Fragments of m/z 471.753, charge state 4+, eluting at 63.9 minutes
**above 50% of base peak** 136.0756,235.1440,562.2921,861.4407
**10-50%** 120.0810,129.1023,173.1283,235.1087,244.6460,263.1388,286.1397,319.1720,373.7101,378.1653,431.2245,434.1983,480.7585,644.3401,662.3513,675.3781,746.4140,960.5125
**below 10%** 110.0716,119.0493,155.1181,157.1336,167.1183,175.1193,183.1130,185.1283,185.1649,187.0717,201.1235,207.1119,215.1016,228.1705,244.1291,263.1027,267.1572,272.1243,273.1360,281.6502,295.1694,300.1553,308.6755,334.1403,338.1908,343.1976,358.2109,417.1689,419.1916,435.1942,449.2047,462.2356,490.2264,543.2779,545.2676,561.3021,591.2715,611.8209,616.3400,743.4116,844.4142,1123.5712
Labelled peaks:
- immonium F, 120.0810
- immonium Y, 136.0756
- int AI-CO, 157.1336
- int TV-CO, 173.1283
- y1, 175.1193
- int TV-H2O, 183.1130
- int AI, 185.1283
- int DA, 187.0717
- int TV, 201.1235
- int VD, 215.1016
- b2, 228.1705
- int DF-CO, 235.1087
- int VY-CO, 235.1440
- int KD, 244.1291
- int DF, 263.1027
- int VY, 263.1388
- y5-NH3^2+, 273.1360
- y5^2+, 281.6502
- int VDA, 286.1397
- int DAI, 300.1553
- y3, 319.1720
- int DFA, 334.1403
- y6^2+, 338.1908
- b3, 343.1976
- y7^2+, 373.7101
- int YVD, 378.1653
- y4-NH3, 417.1689
- y8^2+, 431.2245
- y4, 434.1983
- int YVDA, 449.2047
- int KDFA, 462.2356
- y9^2+, 480.7585
- y5-NH3, 545.2676
- b5, 561.3021
- y5, 562.2921
- y11^2+, 611.8209
- b6-H2O, 644.3401
- b6, 662.3513
- y6, 675.3781
- b7-H2O, 743.4116
- y7, 746.4140
- y8-NH3, 844.4142
- y8, 861.4407
- y9, 960.5125
- y10, 1123.5712
Proposed peptide: VKDFATVYVDAIKDSGR
ID confidence: secure
Modified residues: none; Elemental formula: C84H134N22O27; Matched intensity: 85%; Bonds covered: 13 of 16; Precursor neutral mass: 1882.983 Da

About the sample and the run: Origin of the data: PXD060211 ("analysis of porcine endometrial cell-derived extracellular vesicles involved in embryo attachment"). Organism of origin: Sus scrofa domesticus. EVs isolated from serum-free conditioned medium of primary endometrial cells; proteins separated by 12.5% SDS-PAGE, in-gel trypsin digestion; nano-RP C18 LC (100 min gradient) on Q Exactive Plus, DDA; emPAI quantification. The sample: strain: primary endometrial cells; material: extracellular vesicles from cell culture medium; medium: DMEM without fetal bovine serum. The proteins were cleaved with trypsin.